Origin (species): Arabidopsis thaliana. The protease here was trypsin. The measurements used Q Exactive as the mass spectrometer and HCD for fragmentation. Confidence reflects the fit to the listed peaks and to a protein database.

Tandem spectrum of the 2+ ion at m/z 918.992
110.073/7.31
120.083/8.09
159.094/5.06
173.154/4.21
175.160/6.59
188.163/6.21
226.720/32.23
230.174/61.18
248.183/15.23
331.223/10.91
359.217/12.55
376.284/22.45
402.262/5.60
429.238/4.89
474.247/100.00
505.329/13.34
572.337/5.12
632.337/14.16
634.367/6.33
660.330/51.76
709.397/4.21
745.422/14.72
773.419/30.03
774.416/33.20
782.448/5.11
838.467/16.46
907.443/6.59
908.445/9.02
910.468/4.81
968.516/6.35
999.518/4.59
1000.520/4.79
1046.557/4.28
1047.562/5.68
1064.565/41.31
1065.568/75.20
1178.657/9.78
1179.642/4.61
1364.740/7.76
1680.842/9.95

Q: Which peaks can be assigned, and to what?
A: immonium F = 120.083, immonium W = 159.094, whole tag = 230.174, a1 = 331.223, b1 = 359.217, y1 = 376.284, b2 = 474.247, y2 = 505.329, a3 = 632.337, y3 = 634.367, b3 = 660.330, a4 = 745.422, b4 = 773.419, y5 = 838.467, p-NH3++ = 910.468, b6 = 999.518, b6 isotope = 1000.520, y7-H2O = 1046.557, y7 = 1064.565

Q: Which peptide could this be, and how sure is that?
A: (tmt)-EDWLPEGFEEK(tmt) [almost certain]

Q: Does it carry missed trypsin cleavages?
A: The peptide contains none.

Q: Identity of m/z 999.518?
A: m/z 999.518 corresponds to b6, i.e. the first 6 residues (EDWLPE), charge 1+.

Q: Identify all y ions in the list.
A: y1, y2, y3, y5 and y7.

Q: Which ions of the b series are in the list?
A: b1, b2, b3, b4 and b6.